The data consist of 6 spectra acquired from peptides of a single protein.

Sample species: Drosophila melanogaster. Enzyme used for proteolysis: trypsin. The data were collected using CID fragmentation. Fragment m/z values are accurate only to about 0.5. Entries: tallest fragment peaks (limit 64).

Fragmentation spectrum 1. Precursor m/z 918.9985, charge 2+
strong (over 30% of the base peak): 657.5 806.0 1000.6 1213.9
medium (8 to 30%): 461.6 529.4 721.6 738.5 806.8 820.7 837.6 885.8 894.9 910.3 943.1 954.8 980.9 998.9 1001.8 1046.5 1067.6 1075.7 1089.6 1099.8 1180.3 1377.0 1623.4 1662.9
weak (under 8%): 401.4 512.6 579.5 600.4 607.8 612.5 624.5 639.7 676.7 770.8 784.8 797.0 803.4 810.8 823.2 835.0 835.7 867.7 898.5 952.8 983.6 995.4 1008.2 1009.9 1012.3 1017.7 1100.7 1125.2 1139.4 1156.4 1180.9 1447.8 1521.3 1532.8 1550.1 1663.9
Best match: LIYAYNVDDIQQLIR
Match confidence: confident, 99%
Fragment matches: 1000.6: y8, 657.5: y5, 1213.9: y10, 806.0: y13++, 1099.8: y9, 1662.9: b14, 820.7: b7-NH3, 1377.0: y11, 885.8: y7, 1001.8: y8 isotope, 837.6: b7, 529.4: y4, 721.6: b6-NH3, 1067.6: b9, 738.5: b6, 461.6: b4, 910.3: precursor-H2O++, 1447.8: y12, 1100.7: y9 isotope, 1663.9: b14 isotope, 1550.1: b13, 770.8: y6, 401.4: y3, 1532.8: b13-NH3, 867.7: y7-H2O, 1180.9: b10, 983.6: y8-NH3, 624.5: b5, 952.8: b8

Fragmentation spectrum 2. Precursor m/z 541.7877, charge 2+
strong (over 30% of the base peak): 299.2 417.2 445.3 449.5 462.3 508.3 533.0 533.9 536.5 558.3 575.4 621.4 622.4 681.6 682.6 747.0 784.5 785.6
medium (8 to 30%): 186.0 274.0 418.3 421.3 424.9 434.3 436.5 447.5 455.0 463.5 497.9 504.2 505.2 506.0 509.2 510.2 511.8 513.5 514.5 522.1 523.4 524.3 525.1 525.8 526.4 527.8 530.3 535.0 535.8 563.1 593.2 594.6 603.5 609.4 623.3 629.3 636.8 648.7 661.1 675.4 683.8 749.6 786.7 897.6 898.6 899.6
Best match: ANLYISM[Oxidation]VR
Match confidence: confident, 99%
Fragment matches: 621.4: y5, 508.3: y4, 533.0: precursor-H2O++, 784.5: y6, 622.4: y5 isotope, 299.2: b3, 575.4: b5, 462.3: b4, 449.5: y7++, 445.3: b4-NH3, 509.2: y4 isotope, 897.6: y7, 186.0: b2, 421.3: y3, 463.5: b4 isotope

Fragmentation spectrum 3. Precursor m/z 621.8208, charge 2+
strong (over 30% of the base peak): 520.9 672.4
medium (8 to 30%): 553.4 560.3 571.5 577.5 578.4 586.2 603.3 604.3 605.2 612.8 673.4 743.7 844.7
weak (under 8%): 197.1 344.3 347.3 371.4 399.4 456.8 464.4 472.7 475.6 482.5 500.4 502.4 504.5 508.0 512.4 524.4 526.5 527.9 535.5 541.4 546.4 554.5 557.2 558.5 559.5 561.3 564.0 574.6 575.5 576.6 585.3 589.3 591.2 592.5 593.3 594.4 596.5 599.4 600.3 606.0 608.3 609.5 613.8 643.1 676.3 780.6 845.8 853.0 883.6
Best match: DSPVTAPVEATR
Match confidence: confident, 99%
Fragment matches: 520.9: y10++, 672.4: y6, 743.7: y7, 612.8: precursor-H2O++, 844.7: y8, 553.4: b6-H2O, 571.5: b6, 673.4: y6 isotope, 500.4: b5, 554.5: b6-H2O isotope, 575.5: y5, 399.4: b4, 482.5: b5-H2O, 371.4: a4, 347.3: y3, 845.8: y8 isotope, 558.5: y5-NH3

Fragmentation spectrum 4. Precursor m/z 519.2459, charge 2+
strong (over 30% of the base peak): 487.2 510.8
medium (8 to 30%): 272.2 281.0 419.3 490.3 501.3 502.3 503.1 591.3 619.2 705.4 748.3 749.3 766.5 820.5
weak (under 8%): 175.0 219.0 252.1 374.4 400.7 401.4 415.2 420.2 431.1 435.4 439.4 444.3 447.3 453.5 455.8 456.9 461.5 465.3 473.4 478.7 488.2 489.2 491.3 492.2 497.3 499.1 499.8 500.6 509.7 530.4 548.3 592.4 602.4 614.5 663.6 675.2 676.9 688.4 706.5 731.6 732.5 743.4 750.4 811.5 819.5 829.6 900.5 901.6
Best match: M[Oxidation]ANNTAFPR
Match confidence: confident, 99%
Fragment matches: 272.2: y2, 419.3: y3, 490.3: y4, 749.3: b7-NH3, 591.3: y5, 705.4: y6, 766.5: b7, 619.2: b6, 748.3: b7-H2O, 750.4: b7-NH3 isotope, 175.0: y1, 420.2: y3 isotope, 819.5: y7, 592.4: y5 isotope, 706.5: y6 isotope, 548.3: b5, 447.3: b4, 491.3: y4 isotope, 219.0: b2, 688.4: y6-NH3

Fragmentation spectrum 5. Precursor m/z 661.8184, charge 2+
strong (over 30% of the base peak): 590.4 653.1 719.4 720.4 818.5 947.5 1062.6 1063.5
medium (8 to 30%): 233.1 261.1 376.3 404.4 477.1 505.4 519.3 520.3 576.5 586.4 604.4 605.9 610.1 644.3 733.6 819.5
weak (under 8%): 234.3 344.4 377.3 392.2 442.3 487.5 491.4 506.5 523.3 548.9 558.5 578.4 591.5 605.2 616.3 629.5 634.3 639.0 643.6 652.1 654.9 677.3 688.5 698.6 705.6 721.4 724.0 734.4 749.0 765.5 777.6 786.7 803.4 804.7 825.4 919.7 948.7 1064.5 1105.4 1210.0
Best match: LFDEVEADWAK
Match confidence: confident, 99%
Fragment matches: 1062.6: y9, 719.4: y6, 818.5: y7, 590.4: y5, 1063.5: y9 isotope, 720.4: y6 isotope, 653.1: precursor-H2O++, 947.5: y8, 519.3: y4, 604.4: b5, 233.1: a2, 261.1: b2, 505.4: b4, 376.3: b3, 586.4: b5-H2O, 733.6: b6, 404.4: y3, 520.3: y4 isotope, 819.5: y7 isotope, 591.5: y5 isotope, 605.2: b5 isotope, 948.7: y8 isotope, 506.5: b4 isotope

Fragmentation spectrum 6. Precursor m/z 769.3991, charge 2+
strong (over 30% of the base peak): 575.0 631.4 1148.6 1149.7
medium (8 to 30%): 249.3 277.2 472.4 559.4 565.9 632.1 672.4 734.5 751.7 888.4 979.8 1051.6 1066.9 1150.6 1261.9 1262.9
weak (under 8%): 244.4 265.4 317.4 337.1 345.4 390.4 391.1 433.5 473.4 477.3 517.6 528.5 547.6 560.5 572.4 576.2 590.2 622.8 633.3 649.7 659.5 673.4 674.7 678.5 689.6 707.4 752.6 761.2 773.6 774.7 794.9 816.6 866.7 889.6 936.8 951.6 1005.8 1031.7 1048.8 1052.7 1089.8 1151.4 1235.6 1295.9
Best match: YLLPYDTLSPAER
Match confidence: confident, 99%
Fragment matches: 1148.6: y10, 575.0: y10++, 631.4: y11++, 1149.7: y10 isotope, 559.4: y5, 472.4: y4, 277.2: b2, 249.3: a2, 672.4: y6, 565.9: y10-H2O++, 979.8: b8, 1051.6: y9, 888.4: y8, 1261.9: y11, 390.4: b3, 773.6: y7, 560.5: y5 isotope, 866.7: b7, 673.4: y6 isotope, 774.7: y7 isotope, 1052.7: y9 isotope, 1048.8: b9-H2O

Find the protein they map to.
Jumonji, AT rich interactive domain protein 2 (Jarid2, Q9VT00).